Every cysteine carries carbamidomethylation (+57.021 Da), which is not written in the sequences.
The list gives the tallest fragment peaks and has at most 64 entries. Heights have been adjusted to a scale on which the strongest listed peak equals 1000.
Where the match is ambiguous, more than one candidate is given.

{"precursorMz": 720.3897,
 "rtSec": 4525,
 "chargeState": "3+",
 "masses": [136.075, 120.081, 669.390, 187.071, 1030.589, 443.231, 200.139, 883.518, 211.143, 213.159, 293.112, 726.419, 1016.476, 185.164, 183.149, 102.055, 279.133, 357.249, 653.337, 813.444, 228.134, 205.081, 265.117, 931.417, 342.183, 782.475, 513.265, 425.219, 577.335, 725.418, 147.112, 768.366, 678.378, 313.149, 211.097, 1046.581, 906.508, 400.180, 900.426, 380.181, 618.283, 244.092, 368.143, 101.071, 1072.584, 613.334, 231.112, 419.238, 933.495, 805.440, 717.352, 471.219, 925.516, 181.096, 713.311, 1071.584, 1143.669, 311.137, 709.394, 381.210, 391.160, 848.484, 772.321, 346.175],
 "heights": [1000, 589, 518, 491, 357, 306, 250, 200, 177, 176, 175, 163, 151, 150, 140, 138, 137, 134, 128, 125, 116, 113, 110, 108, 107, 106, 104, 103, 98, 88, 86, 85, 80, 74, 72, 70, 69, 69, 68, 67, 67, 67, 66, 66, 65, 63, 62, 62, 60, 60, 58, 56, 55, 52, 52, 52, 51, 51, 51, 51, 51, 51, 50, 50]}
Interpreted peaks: 120.081 Imm-F, 669.390 y6, 1030.589 y9, 200.139 a2, 883.518 y8, 1016.476 b10, 357.249 y3, 228.134 b2, 782.475 y7, 147.112 y1, 313.149 int(PNT), 618.283 b5, 101.071 Imm-Q, 717.352 b6, 471.219 b4, 1143.669 y10, 391.160 int(QDF)
Call: NIQDFVGGNAIFTLPNTPIK (very strong, 99%)
Error: +2.3 ppm; Matched intensity: 34%; Cleavages seen: 11 of 19; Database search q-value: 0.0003; Protein: Sulfide:quinone oxidoreductase, mitochondrial (LOC116300013, A0A6P8IDV2); Protein positions: 195-214; Order not shown by the fragments: N1-I2, Q3-D4, G7-A10, P15-T17, P18-I19

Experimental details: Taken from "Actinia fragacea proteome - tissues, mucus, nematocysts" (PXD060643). The sample was prepared from Actinia fragacea. Conditions of this sample: material: nematocysts; extract: SDT buffer protein extract, trypsin digest. Cleavage enzyme: trypsin. Acquisition was done on Q Exactive HF.